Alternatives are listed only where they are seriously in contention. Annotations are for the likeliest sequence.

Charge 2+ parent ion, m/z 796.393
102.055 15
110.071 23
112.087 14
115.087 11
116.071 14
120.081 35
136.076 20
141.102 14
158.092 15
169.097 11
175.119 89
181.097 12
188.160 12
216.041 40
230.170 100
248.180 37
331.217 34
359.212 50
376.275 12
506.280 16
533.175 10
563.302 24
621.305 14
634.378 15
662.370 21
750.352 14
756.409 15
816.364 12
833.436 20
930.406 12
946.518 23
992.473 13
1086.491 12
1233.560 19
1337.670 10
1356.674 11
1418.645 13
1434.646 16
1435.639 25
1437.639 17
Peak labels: 102.055 = immonium E; 112.087 = immonium R-NH3; 120.081 = immonium F; 136.076 = immonium Y; 158.092 = y(1)-NH3; 175.119 = y(1); 216.041 = immonium Y(ph); 230.170 = tag ion; 331.217 = a(1); 359.212 = b(1); 506.280 = b(2); 533.175 = y(3); 563.302 = b(3); 634.378 = a(4); 662.370 = b(4); 816.364 = y(6); 833.436 = b(6); 930.406 = y(7); 946.518 = b(7); 1086.491 = y(9); 1233.560 = y(10)
First choice: (tmt)-EFGVNGLIY(ph)DR, probability 99%
Theoretical neutral mass: 1590.7646 Da
Backbone bonds with an ion: 9 of 10
Protein's organism: Mus musculus
Precursor neutral mass: 1590.771 Da
Residues the ladder does not order: Y9-D10

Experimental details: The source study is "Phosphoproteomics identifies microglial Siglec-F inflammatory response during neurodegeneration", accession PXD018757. Sample from Mus musculus. The sample: method: TMT labelled, phosphopeptide enrichment, LC-MS/MS; extract: phosphotyrosine enrichment. Proteins were cut into peptides with trypsin. Fragmentation was done with HCD.